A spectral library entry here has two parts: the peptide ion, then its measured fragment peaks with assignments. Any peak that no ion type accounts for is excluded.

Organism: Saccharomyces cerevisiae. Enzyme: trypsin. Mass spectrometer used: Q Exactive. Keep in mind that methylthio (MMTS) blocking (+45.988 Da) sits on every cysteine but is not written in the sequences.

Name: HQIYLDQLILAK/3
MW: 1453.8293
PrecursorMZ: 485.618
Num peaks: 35
101.071 16 imm. Q
110.071 33 imm. H
129.102 44 y1-H2O
130.086 24 y1-NH3
136.075 100 imm. Y
147.112 36 y1
199.179 19 int(LI-CO)
200.139 6 y2-H2O
201.123 8 y2-NH3
214.154 5 int(QI-CO)
218.149 38 y2
227.175 19 int(LI)
229.118 15 int(LD)
242.149 7 int(QI)
244.092 25 int(DQ)
249.097 5 b2-NH3
266.125 33 b2
331.233 46 y3
340.258 5 int(LIL)
357.176 24 int(LDQ)
361.198 22 b3-H2O
379.208 44 b3
405.214 7 int(QIY)
444.317 28 y4
470.260 6 int(LDQL)
514.277 9 a4
542.269 62 b4
557.401 18 y5
655.353 22 b5
668.433 15 y6-NH3
770.378 9 b6
783.455 6 y7-NH3
800.486 15 y7
898.436 15 b7
899.435 17 b7 M+1
Confidence: very high

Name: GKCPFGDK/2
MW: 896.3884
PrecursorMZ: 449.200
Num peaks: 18
70.066 11 imm. P
84.081 24 imm. K-NH3
88.039 3 imm. D
120.081 14 imm. F
129.102 100 y1-H2O
130.086 8 y1-NH3
147.112 14 y1
169.097 9 b2-NH3
186.123 26 b2
262.139 4 y2
302.148 3 int(PFG)
317.109 2 b3-H2O
319.161 14 y3
335.120 9 b3
417.174 8 int(PFGD)
466.230 9 y4
563.280 29 y5
712.277 26 y6
Confidence: very high

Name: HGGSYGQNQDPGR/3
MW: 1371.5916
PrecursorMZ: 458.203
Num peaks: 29
101.072 11 imm. Q
110.072 21 imm. H
112.087 2 imm. R-NH3
136.076 28 imm. Y
158.092 5 y1-NH3
165.100 2 y3^2
175.120 20 y1
186.087 7 int(GQ)
195.087 6 b2
232.140 2 y2
234.099 3 b3-H2O
311.183 2 y3-H2O
312.166 8 y3-NH3
321.130 8 b4-H2O
329.193 100 y3
339.141 13 b4
401.170 7 b8^2
444.219 8 y4
474.210 5 a5
484.194 8 b5-H2O
502.204 14 b5
531.234 2 a6
541.213 2 b6-H2O
555.252 6 y5-NH3
559.225 11 b6
572.277 5 y5
669.290 2 y6-NH3
686.324 9 y6
687.285 10 b7
Confidence: very high

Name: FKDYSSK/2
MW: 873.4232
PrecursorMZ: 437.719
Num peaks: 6
84.081 26 imm. K-NH3
120.081 50 imm. F
129.102 100 y1-H2O
321.179 8 y3
484.239 10 y4
599.269 40 y5
Confidence: very high

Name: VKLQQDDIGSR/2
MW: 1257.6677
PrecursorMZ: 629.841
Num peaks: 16
101.071 11 imm. Q
143.117 11 int(IG-CO)
158.092 11 y1-NH3
171.112 8 int(IG)
175.118 35 y1
228.170 35 b2
319.173 6 y3
323.242 11 b3-H2O
341.254 10 b3
432.257 43 y4
547.281 7 y5
580.305 20 y10^2
790.362 36 y7
901.391 19 y8-NH3
918.421 54 y8
1031.506 100 y9
Confidence: very high